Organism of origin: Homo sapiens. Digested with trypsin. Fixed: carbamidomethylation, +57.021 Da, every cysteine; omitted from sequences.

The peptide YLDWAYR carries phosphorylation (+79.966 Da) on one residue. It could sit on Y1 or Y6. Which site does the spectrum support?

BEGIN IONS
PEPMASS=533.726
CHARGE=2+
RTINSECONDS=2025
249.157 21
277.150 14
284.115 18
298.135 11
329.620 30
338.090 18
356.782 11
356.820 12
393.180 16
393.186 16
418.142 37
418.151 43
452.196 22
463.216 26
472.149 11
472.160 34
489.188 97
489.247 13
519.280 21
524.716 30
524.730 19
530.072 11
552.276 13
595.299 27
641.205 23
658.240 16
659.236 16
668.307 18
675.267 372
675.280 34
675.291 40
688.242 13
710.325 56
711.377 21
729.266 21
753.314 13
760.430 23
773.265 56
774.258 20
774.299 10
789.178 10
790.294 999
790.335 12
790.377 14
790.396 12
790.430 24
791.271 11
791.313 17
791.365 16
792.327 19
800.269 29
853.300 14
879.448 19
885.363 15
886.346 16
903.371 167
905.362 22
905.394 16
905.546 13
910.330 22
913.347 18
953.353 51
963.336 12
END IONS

Take y4 at 675.267, y5 at 790.294 and y6 at 903.371: this evidence fits Y6 and not Y1. The modification is located at Y6, i.e. YLDWAY(+79.97)R.

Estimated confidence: secure
Marked peaks: 418.15: y2; 489.19: y3; 675.27: y4; 790.29: y5; 903.37: y6; 452.20: y6++; 472.16: y3-NH3; 658.24: y4-NH3; 329.62: y4-NH3++; 773.27: y5-NH3; 885.36: y6-H2O; 886.35: y6-NH3; 524.72: precursor-H2O++